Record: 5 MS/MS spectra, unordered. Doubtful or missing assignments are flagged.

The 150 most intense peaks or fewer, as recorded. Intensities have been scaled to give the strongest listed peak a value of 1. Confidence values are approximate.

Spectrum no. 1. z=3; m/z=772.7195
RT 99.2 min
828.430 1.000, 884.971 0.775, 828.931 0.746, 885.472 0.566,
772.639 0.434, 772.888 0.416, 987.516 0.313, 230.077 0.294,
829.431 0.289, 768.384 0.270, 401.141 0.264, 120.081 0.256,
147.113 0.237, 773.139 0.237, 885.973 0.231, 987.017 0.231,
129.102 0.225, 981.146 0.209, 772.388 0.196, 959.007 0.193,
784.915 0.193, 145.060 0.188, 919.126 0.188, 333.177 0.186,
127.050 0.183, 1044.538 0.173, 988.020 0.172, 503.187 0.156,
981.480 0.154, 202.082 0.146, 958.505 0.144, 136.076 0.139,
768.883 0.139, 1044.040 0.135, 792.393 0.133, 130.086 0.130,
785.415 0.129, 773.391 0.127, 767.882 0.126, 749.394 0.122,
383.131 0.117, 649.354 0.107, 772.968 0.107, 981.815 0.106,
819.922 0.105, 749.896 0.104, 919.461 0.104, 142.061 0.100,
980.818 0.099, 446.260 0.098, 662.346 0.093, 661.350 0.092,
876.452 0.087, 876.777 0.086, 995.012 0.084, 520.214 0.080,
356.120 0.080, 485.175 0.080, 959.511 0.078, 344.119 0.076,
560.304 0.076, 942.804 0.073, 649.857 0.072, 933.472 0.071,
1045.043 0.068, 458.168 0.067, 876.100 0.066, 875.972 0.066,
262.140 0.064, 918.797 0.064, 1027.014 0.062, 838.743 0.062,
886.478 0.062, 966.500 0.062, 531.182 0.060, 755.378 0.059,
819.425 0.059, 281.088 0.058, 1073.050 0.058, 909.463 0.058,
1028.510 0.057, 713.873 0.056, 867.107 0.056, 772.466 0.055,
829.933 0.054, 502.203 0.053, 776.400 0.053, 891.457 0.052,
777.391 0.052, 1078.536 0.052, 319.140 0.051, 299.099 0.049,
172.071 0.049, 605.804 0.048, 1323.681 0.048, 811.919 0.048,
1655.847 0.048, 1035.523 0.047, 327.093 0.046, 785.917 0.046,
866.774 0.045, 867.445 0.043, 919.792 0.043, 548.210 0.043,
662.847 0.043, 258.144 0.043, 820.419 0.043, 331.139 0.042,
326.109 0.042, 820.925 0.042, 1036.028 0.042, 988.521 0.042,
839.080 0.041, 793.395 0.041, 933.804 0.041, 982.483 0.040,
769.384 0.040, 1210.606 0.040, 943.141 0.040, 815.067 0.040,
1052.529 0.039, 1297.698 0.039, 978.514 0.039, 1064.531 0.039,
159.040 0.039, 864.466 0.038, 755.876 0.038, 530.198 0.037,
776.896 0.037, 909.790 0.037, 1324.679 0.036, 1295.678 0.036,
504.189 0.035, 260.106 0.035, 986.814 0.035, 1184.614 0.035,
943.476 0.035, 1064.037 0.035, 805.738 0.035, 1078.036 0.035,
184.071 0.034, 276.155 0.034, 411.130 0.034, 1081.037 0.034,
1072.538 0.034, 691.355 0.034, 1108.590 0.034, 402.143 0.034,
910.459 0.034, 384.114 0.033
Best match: [Carbamidomethyl]-DGNGFISAAELRHVMTNLGEK, probability 65%; alternatively D[Carbamidomethyl]GNGFISAAELRHVMTNLGEK, probability 20%
Localization is not certain.
Source protein: Calmodulin isoform X1 (LOC113505800, A0A7E5WVW2)
Annotation (best match): y1+ (147.113), y2+ (276.155), y3+ (333.177), y4+ (446.260), y5+ (560.304), y6+ (661.350), y7+ (792.393), y8+ (891.457), y9+ (1028.510), y10+ (1184.614), y11+ (1297.698), y11++ (649.354), y12++ (713.873), y13++ (749.394), y14++ (784.915), y15+ (1655.847), y15++ (828.430), y16++ (884.971), y17++ (958.505), y18++ (987.017), y19++ (1044.040), y20++ (1072.538), b2+ (230.077), b3+ (344.119), b4+ (401.141), b5+ (548.210), y1-H2O+ (129.102), y1-NH3+ (130.086), y2-H2O+ (258.144), y14-NH3++ (776.400), y15-H2O++ (819.425), y15-NH3++ (819.922), y16-H2O++ (875.972), y16-NH3++ (876.452), y19-NH3++ (1035.523), y20-NH3++ (1064.037), b3-H2O+ (326.109), b3-NH3+ (327.093), b4-H2O+ (383.131), b4-NH3+ (384.114), b5-H2O+ (530.198), b5-NH3+ (531.182), a1+ (145.060), a2+ (202.082), a5+ (520.214), GN internal (172.071), NGF internal (319.140), imm(F) (120.081), b4+ 13C (402.143), y11++ 13C (649.857), y13++ 13C (749.896), y14-NH3++ 13C (776.896), y14-NH3++ 13C2 (777.391), y14++ 13C (785.415), y14++ 13C2 (785.917), y7+ 13C (793.395), y15-NH3++ 13C (820.419), y15-NH3++ 13C2 (820.925), y15++ 13C (828.931), y15++ 13C2 (829.431), y15++ 13C3 (829.933), y16++ 13C (885.472), y16++ 13C2 (885.973), y16++ 13C3 (886.478), y17++ 13C (959.007), y17++ 13C2 (959.511), y18++ 13C (987.516), y18++ 13C2 (988.020), y18++ 13C3 (988.521), y19-NH3++ 13C (1036.028), y19++ 13C (1044.538), y19++ 13C2 (1045.043), y20-NH3++ 13C (1064.531)

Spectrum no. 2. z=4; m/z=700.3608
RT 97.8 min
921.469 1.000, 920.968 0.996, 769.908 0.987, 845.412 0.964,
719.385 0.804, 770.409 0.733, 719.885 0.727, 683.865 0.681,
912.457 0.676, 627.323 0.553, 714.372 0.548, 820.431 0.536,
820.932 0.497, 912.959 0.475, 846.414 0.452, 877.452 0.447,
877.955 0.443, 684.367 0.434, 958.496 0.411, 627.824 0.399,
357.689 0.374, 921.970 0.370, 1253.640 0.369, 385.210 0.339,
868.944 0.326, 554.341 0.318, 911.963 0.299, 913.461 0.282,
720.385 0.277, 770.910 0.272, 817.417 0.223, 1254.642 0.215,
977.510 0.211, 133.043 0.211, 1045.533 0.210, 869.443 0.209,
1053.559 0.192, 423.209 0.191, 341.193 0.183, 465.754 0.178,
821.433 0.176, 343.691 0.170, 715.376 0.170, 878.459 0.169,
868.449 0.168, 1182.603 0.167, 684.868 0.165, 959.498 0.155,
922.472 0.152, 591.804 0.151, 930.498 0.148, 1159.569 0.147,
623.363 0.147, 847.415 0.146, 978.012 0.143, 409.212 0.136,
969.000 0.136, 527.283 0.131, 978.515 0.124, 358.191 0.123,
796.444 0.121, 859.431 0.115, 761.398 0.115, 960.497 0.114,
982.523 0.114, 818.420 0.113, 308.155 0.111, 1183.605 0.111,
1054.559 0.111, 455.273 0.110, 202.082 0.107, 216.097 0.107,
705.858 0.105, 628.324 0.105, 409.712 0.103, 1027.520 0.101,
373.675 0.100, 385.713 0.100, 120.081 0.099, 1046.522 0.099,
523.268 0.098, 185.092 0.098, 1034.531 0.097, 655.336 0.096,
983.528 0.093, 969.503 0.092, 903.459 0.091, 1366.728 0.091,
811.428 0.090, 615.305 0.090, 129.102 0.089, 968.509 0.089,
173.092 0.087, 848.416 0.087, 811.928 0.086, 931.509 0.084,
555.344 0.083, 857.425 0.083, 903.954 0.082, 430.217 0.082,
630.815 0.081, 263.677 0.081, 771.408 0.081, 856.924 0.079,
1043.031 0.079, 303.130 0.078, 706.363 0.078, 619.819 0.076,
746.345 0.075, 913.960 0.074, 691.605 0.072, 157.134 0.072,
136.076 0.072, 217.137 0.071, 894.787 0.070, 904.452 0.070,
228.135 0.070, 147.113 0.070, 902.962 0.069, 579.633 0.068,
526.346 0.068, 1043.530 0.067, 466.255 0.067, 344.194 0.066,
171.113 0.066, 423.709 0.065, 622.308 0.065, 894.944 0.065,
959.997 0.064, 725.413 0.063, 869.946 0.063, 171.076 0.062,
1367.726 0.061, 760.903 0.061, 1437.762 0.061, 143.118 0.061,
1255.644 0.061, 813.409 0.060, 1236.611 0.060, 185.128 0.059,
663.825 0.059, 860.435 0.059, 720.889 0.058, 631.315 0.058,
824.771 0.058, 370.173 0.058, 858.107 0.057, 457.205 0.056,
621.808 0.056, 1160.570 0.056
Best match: VQRAVC[Carbamidomethyl]MLSNTTAIAEAWARLDH[Carbamidomethyl]K, probability 90%
Mods: carbamidomethylation on C6 and carbamidomethylation on H23
Calculated mass: 2797.4116 Da
Annotation: y1+ (147.113), y2+ (341.193), y5+ (725.413), y6+ (796.444), y7+ (982.523), y8+ (1053.559), y8++ (527.283), y9+ (1182.603), y9++ (591.804), y10+ (1253.640), y10++ (627.323), y11+ (1366.728), y11++ (683.865), y12+ (1437.762), y12++ (719.385), y13++ (769.908), y14++ (820.431), y15++ (877.452), y16++ (920.968), y17++ (977.510), y18++ (1043.031), b2+ (228.135), b4+ (455.273), b5+ (554.341), b6+ (714.372), b6++ (357.689), b7+ (845.412), b7++ (423.209), b8+ (958.496), b9+ (1045.533), b9++ (523.268), b10+ (1159.569), b11++ (630.815), y1-H2O+ (129.102), y10-NH3+ (1236.611), y13-H2O++ (760.903), y13-NH3++ (761.398), y14-H2O++ (811.428), y15-H2O++ (868.449), y15-NH3++ (868.944), y16-H2O++ (911.963), y16-NH3++ (912.457), y17-H2O++ (968.509), y17-NH3++ (969.000), b9-H2O+ (1027.520), b11-H2O++ (621.808), a5+ (526.346), a7+ (817.417), a8+ (930.498), AV-CO internal (143.118), AI-CO internal (157.134), AV internal (171.113), TA internal (173.092), AI internal (185.128), SN internal (202.082), NT internal (216.097), SNT internal (303.130), AIAE internal (385.210), imm(C(cam)) (133.043), b6++ 13C (358.191), b7++ 13C (423.709), b5+ 13C (555.344), b11-H2O++ 13C (622.308), y10++ 13C (627.824), y10++ 13C2 (628.324), b11++ 13C (631.315), y11++ 13C (684.367), y11++ 13C2 (684.868), b6+ 13C (715.376), y12++ 13C (719.885), y12++ 13C2 (720.385), y12++ 13C3 (720.889), y13++ 13C (770.409), y13++ 13C2 (770.910), y13++ 13C3 (771.408), y14-H2O++ 13C (811.928), a7+ 13C (818.420), y14++ 13C (820.932), y14++ 13C2 (821.433), b7+ 13C (846.414), b7+ 13C2 (847.415), b7+ 13C3 (848.416), y15-NH3++ 13C (869.443), y15-NH3++ 13C2 (869.946), y15++ 13C (877.955), y15++ 13C2 (878.459), y16-NH3++ 13C (912.959), y16-NH3++ 13C2 (913.461), y16-NH3++ 13C3 (913.960), y16++ 13C (921.469), y16++ 13C2 (921.970), y16++ 13C3 (922.472), a8+ 13C (931.509), b8+ 13C (959.498), b8+ 13C2 (960.497), y17-NH3++ 13C (969.503), y17++ 13C (978.012), y17++ 13C2 (978.515), y7+ 13C (983.528), y18++ 13C (1043.530), y8+ 13C (1054.559), b10+ 13C (1160.570), y9+ 13C (1183.605), y10+ 13C (1254.642), y10+ 13C2 (1255.644), y11+ 13C (1367.726)

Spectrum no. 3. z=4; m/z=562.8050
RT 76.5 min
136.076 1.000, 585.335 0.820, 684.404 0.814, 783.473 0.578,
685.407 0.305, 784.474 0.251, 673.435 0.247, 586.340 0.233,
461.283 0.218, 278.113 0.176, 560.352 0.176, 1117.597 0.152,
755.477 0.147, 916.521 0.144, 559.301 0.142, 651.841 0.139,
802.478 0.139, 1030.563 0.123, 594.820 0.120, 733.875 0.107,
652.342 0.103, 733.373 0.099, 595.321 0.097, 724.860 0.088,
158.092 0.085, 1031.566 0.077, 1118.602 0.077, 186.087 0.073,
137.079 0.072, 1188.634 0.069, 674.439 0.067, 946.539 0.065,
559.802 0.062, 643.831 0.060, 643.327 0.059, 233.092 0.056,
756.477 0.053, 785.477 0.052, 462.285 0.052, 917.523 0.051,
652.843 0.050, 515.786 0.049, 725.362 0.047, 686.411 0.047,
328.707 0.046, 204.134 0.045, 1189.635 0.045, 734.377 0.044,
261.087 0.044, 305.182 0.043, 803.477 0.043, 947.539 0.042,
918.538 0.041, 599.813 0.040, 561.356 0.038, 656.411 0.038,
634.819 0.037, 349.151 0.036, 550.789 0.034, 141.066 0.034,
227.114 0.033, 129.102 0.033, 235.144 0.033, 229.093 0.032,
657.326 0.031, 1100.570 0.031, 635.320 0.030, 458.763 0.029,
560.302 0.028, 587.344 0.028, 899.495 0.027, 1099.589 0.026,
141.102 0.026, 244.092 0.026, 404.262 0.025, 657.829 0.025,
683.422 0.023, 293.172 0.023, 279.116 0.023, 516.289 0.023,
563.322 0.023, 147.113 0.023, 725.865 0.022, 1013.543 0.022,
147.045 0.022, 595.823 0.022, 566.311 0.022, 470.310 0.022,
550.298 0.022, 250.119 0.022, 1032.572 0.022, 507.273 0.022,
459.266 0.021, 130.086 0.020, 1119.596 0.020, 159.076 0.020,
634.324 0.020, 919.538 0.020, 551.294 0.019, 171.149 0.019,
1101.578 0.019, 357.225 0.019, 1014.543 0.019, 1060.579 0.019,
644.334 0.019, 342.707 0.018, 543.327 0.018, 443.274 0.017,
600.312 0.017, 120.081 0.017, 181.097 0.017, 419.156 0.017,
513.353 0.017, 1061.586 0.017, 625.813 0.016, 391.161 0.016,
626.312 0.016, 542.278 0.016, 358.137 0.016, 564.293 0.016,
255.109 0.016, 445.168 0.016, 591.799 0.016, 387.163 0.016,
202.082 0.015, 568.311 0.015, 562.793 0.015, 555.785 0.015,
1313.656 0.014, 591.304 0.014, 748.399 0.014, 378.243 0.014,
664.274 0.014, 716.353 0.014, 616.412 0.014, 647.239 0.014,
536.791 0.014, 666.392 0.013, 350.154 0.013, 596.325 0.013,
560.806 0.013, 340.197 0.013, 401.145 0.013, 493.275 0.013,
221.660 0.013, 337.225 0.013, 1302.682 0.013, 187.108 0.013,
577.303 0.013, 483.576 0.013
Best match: none found

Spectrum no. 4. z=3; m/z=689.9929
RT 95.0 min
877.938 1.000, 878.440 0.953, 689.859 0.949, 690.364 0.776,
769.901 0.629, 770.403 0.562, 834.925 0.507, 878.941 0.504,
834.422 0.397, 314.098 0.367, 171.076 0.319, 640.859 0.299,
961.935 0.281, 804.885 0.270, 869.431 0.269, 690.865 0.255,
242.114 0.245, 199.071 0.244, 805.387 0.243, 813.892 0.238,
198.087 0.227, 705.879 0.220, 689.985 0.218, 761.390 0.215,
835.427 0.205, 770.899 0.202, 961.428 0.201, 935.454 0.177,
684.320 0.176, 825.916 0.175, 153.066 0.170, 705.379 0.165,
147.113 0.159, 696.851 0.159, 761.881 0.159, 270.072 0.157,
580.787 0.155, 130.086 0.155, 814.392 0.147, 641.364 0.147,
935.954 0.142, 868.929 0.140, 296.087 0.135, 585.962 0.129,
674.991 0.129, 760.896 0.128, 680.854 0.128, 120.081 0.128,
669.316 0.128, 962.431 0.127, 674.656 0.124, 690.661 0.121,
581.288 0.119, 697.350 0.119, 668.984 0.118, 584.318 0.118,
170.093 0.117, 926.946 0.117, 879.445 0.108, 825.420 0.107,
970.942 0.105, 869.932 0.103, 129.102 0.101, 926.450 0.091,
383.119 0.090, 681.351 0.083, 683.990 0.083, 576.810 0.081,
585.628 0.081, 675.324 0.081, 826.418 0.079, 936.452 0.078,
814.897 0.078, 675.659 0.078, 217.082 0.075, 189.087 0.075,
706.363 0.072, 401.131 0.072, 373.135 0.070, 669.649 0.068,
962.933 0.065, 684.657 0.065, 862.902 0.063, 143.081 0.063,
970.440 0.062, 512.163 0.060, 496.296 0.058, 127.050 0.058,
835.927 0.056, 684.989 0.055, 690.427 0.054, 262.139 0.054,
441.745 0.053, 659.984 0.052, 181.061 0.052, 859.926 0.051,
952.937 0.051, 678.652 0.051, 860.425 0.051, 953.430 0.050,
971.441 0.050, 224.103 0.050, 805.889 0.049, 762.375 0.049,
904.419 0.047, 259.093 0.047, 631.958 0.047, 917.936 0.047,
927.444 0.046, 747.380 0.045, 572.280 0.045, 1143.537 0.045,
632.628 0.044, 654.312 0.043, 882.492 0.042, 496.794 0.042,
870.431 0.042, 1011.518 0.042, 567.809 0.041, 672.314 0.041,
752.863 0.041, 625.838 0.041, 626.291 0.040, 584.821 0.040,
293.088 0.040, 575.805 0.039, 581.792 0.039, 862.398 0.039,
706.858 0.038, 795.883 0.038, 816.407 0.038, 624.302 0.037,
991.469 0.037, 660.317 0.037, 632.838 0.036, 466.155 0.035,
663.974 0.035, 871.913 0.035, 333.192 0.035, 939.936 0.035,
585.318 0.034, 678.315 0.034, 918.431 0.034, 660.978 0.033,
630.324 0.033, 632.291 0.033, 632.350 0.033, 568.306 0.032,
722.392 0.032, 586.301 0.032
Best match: DT[Dehydrated]DSEEEIREAFRVFDK, probability 40%; alternatively D[Dehydrated]TDSEEEIREAFRVFDK, probability 35%; alternatively DTD[Dehydrated]SEEEIREAFRVFDK, probability 15%
Localization is not certain.
Source protein: Calmodulin isoform X1 (LOC113505800, A0A7E5WVW2)
Annotation (best match): y1+ (147.113), y2+ (262.139), y7++ (441.745), y8+ (1011.518), y9++ (584.318), y10++ (640.859), y11++ (705.379), y12++ (769.901), y13++ (834.422), y14++ (877.938), y14+++ (585.628), y15++ (935.454), b2+ (199.071), b3+ (314.098), b4+ (401.131), b16++ (961.428), y1-H2O+ (129.102), y1-NH3+ (130.086), y9-NH3++ (575.805), y10-NH3++ (632.350), y12-H2O++ (760.896), y12-NH3++ (761.390), y13-H2O++ (825.420), y13-NH3++ (825.916), y14-H2O++ (868.929), y14-NH3++ (869.431), y15-H2O++ (926.450), y15-NH3++ (926.946), b2-H2O+ (181.061), b3-H2O+ (296.087), b4-H2O+ (383.119), b5-H2O+ (512.163), a2+ (171.076), a4+ (373.135), precursor-H2O+++ (683.990), precursor-NH3+++ (684.320), SE-CO internal (189.087), SE internal (217.082), EE internal (259.093), imm(F) (120.081), y9++ 13C (584.821), y9++ 13C2 (585.318), y14+++ 13C (585.962), y14+++ 13C2 (586.301), y10++ 13C (641.364), precursor-NH3+++ 13C (684.657), precursor-NH3+++ 13C2 (684.989), y11++ 13C (705.879), y12++ 13C (770.403), y12++ 13C2 (770.899), y13-NH3++ 13C (826.418), y13++ 13C (834.925), y13++ 13C2 (835.427), y13++ 13C3 (835.927), y14-NH3++ 13C (869.932), y14-NH3++ 13C2 (870.431), y14++ 13C (878.440), y14++ 13C2 (878.941), y14++ 13C3 (879.445), y15-NH3++ 13C (927.444), y15++ 13C (935.954), y15++ 13C2 (936.452), b16++ 13C (961.935), b16++ 13C2 (962.431), b16++ 13C3 (962.933)

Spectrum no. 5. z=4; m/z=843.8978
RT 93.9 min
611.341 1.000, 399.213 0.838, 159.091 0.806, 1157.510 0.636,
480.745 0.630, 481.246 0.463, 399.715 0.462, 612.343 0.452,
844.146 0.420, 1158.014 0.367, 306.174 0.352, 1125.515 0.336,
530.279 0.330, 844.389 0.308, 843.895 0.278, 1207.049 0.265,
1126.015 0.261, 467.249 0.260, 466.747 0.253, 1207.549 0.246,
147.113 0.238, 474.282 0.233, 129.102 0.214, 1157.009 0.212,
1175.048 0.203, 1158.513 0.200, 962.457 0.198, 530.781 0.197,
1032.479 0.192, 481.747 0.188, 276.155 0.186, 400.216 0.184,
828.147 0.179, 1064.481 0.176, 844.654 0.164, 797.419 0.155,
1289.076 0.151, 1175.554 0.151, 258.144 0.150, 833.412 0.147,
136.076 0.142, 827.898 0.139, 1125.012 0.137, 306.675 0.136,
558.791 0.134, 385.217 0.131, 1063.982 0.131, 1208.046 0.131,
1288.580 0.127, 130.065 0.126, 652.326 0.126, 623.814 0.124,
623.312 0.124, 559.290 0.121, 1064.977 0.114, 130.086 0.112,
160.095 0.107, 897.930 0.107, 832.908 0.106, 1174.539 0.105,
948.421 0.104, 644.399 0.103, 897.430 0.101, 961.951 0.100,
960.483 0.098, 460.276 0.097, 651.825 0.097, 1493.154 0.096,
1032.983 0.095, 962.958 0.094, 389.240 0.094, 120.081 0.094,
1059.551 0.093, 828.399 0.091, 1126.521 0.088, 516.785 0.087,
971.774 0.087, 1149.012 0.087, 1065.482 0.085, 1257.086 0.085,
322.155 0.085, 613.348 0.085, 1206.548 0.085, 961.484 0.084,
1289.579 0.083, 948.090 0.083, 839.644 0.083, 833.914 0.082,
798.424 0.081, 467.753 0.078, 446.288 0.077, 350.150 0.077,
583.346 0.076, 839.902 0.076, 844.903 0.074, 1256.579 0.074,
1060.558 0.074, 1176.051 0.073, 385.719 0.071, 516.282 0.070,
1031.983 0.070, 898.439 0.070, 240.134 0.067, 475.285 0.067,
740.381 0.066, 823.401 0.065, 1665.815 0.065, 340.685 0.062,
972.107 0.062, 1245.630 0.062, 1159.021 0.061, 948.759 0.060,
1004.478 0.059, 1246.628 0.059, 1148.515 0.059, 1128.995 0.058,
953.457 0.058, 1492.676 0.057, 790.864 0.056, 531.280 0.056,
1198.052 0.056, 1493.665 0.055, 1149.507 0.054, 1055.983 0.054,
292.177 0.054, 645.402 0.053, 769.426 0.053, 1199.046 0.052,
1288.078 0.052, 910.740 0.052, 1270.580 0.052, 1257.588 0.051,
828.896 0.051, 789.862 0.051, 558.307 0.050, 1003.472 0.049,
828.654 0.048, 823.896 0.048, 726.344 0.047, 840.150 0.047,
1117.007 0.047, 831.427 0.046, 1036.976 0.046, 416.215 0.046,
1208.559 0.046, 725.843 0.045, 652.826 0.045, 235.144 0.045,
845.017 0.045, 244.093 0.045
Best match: RAFVHWYVGEGM[Oxidation]EEGEFSEAREDLAALEK at M+1, probability 90%
Mods: oxidation on M12
Calculated mass: 3370.5565 Da
Annotation: y1+ (147.113), y2+ (276.155), y3+ (389.240), y4+ (460.276), y6+ (644.399), y10++ (558.307), y15++ (832.908), y16++ (897.430), y17++ (961.951), y19++ (1063.982), y21++ (1157.009), y22++ (1206.548), y23++ (1288.078), b4+ (474.282), b5+ (611.341), b5++ (306.174), b6+ (797.419), b6++ (399.213), b7+ (960.483), b7++ (480.745), b8+ (1059.551), b8++ (530.279), b9++ (558.791), b10++ (623.312), b11++ (651.825), b13++ (789.862), b19++ (1128.995), y1-H2O+ (129.102), y1-NH3+ (130.086), y2-H2O+ (258.144), y19-CH4SO++ (1031.983), y21-CH4SO++ (1125.012), a4+ (446.288), a5+ (583.346), a6+ (769.426), GEG internal (244.093), WY-CO internal (322.155), WY internal (350.150), imm(F) (120.081), imm(Y) (136.076), imm(W) (159.091), imm(W) 13C (160.095), b5++ 13C (306.675), b6++ 13C (399.715), b6++ 13C2 (400.216), b4+ 13C (475.285), b7++ 13C (481.246), b7++ 13C2 (481.747), b8++ 13C (530.781), b8++ 13C2 (531.280), b9++ 13C (559.290), b5+ 13C (612.343), b5+ 13C2 (613.348), b10++ 13C (623.814), y6+ 13C (645.402), b11++ 13C (652.326), b11++ 13C2 (652.826), b6+ 13C (798.424), y15++ 13C (833.412), y15++ 13C2 (833.914), y16++ 13C (897.930), y16++ 13C2 (898.439), b7+ 13C (961.484), y17++ 13C (962.457), y17++ 13C2 (962.958), y19-CH4SO++ 13C (1032.479), y19-CH4SO++ 13C2 (1032.983), b8+ 13C (1060.558), y19++ 13C (1064.481), y19++ 13C2 (1064.977), y19++ 13C3 (1065.482), y21-CH4SO++ 13C (1125.515), y21-CH4SO++ 13C2 (1126.015), y21-CH4SO++ 13C3 (1126.521), y21++ 13C (1157.510), y21++ 13C2 (1158.014), y21++ 13C3 (1158.513), y22++ 13C (1207.049), y22++ 13C2 (1207.549), y22++ 13C3 (1208.046), y23++ 13C (1288.580), y23++ 13C2 (1289.076), y23++ 13C3 (1289.579)

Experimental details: Sample source (organism): Trichoplusia ni. Complexes overexpressed in High Five cells, purified by HisTrap and size-exclusion chromatography; in-solution urea denaturation, DTT/IAA, digestion with trypsin, LysC or AspN (semi-specific N-terminal search); Orbitrap Exploris 480. Sample details: strain: High Five cells; material: purified recombinant human UBR4/KCMF1/CALM1 complex with copurified insect proteins; extract: HisTrap affinity and size-exclusion purification. For digestion, trypsin was used. The measurements used Orbitrap Exploris 480 as the mass spectrometer and HCD for fragmentation.